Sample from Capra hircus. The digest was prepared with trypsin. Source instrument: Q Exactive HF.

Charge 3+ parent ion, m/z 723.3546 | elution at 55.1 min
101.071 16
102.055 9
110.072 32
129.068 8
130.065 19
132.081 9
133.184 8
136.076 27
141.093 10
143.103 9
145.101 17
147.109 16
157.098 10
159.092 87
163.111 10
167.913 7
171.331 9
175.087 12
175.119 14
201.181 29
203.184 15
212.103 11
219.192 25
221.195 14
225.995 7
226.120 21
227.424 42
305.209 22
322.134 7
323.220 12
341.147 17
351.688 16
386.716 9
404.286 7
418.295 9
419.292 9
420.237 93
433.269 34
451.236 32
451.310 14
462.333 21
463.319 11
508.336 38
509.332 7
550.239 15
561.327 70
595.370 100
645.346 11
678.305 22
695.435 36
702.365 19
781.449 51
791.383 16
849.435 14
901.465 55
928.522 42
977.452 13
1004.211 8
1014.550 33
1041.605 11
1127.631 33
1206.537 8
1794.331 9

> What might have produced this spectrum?
[+304.2054]-DPQGFINDWLQSQC[+57.0215]R
Probability: 0.99

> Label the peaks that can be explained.
420.24 b1 | 159.09 imm. W | 678.31 y5 | 305.21 whole tag | 702.37 b4 | 101.07 imm. Q | 791.38 y6 | 550.24 y4 | 849.44 b5 | 175.12 y1 | 977.45 y7 | 645.35 b3 | 1206.54 y9